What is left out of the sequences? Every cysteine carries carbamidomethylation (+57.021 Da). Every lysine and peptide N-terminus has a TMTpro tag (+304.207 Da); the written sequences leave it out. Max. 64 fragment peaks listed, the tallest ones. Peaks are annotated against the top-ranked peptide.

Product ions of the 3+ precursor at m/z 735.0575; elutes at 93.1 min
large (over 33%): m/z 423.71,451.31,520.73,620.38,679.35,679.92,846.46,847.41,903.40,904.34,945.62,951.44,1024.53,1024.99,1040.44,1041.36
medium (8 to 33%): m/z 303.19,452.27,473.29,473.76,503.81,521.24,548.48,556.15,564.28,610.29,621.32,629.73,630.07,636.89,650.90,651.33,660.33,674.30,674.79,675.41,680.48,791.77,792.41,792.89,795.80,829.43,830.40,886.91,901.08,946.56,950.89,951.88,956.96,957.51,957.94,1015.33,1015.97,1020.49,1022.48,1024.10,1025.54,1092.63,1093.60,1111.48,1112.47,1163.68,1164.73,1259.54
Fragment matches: 303.19 = y2 +QR | 660.33 = y5 +NNE | 903.40 = y7 +GW | 1040.44 = y8 +H | 520.73 = y8^2 | 1111.48 = y9 +A | 556.15 = y9^2 | 630.07 = y10^2 +F | 792.41 = y13^2 +LLV | 620.38 = b3 +VTD | 945.62 = b6 +LLV | 1092.63 = b7 +F | 1163.68 = b8 +A | 651.33 = b9^2 +H | 951.44 = b14^2 | 1015.33 = b15^2 +Q | 1022.48 = y8-H2O | 423.71 = y6^2 or b5^2 | 679.35 = y11^2 or b10^2 | 829.43 = b12^2 or y6-NH3 | 846.46 = y6 or b5 | 621.32 = b3+i | 904.34 = y7+i | 946.56 = b6+i | 1093.60 = b7+i | 1164.73 = b8+i
Leading candidate: VTDLLVFAHGWNNEQR (confidence 0.99)
Modified residues: only the fixed ones; Chemical formula: C93[13C]7H152N26[15N]2O28; Theoretical neutral mass: 2202.1506 Da; Precursor mass error: +0.0 ppm; Protein: Serine-threonine protein kinase (KY5_1557, A0A291Q502); Organism: Streptomyces formicae; Measured neutral mass: 2202.151 Da; Residues whose order the peaks leave open: V1-D3, L4-V6, G10-W11, N12-E14

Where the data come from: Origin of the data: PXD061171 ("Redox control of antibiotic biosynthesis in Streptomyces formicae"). Sample species: Streptomyces formicae. The sample: material: whole-cell biomass; medium: SFM agar; time: 5 days growth. The protease used was trypsin. Precursors were fragmented using CID; instrument: Orbitrap Eclipse. Expect fragment mass errors of up to 0.5 m/z.